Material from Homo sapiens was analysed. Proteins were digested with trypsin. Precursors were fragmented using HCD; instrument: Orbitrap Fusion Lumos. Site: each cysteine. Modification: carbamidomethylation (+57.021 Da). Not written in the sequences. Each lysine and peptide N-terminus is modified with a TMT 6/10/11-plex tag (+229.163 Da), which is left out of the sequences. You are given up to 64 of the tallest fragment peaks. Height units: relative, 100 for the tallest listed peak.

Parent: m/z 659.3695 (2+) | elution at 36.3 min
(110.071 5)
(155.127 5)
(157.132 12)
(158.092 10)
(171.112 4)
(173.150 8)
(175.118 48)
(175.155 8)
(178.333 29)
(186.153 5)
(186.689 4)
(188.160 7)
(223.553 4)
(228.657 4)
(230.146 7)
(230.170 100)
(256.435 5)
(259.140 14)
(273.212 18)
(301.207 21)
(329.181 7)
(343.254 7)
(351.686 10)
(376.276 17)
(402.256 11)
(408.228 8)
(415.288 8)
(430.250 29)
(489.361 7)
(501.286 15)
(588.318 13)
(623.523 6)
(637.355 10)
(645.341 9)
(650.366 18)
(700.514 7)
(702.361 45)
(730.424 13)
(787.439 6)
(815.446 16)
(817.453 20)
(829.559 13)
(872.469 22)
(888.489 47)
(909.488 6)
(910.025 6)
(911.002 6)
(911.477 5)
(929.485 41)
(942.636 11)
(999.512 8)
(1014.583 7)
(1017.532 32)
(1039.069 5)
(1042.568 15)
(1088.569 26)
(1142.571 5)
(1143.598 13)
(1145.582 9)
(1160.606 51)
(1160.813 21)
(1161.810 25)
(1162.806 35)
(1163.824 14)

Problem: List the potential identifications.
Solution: AEASGGLGGLTR
Certainty: 0.99

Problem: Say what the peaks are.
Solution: 175.118 [y1], 730.424 [y8], 817.453 [y9], 888.489 [y10], 1017.532 [y11], 301.207 [b1], 430.250 [b2], 501.286 [b3], 588.318 [b4], 645.341 [b5], 702.361 [b6], 815.446 [b7], 872.469 [b8], 929.485 [b9], 1042.568 [b10], 158.092 [y1-NH3], 259.140 [y2-NH3], 999.512 [y11-H2O], 911.477 [b9-H2O], 273.212 [a1], 402.256 [a2], 1014.583 [a10], 650.366 [precursor-H2O++], 171.112 [int. GL], 329.181 [int. GGLT], 230.170 [tag ion]

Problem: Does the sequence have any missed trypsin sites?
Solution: It has none.

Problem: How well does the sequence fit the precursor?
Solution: m/z (calc) = 659.3698; error = -0.5 ppm.